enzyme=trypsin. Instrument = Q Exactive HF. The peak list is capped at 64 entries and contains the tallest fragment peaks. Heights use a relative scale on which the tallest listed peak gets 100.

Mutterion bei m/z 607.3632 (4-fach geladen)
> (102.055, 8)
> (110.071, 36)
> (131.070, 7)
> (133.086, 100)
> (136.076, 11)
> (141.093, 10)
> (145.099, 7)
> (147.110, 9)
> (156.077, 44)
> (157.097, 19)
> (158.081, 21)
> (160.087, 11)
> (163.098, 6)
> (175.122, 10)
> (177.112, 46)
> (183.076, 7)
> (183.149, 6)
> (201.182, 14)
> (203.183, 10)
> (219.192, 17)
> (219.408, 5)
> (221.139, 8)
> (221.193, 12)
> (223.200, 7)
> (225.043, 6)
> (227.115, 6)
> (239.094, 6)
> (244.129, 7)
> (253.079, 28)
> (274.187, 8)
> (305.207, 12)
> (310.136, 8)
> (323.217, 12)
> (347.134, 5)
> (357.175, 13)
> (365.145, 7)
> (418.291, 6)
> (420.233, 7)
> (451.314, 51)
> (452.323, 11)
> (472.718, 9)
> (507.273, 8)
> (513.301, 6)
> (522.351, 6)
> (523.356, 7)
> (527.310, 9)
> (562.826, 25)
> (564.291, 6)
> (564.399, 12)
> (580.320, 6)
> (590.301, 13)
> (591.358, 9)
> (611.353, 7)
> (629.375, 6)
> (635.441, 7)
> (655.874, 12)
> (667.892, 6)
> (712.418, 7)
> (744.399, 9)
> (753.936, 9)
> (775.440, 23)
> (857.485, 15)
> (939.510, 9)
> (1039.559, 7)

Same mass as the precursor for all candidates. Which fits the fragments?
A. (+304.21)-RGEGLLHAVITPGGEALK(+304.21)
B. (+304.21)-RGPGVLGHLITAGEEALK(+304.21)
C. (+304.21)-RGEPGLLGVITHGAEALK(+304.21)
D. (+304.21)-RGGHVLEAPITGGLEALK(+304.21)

D

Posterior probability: 99%
Fragment ions: 451.31 -> y1, 110.07 -> H immonium, 562.83 -> b8 2+, 775.44 -> b13 2+, 357.18 -> int(GGLE), 564.40 -> y2, 527.31 -> b7 2+, 274.19 -> y2-NH3 2+, 102.06 -> E immonium, 712.42 -> b4, 611.35 -> b9 2+, 635.44 -> y3, 667.89 -> b10 2+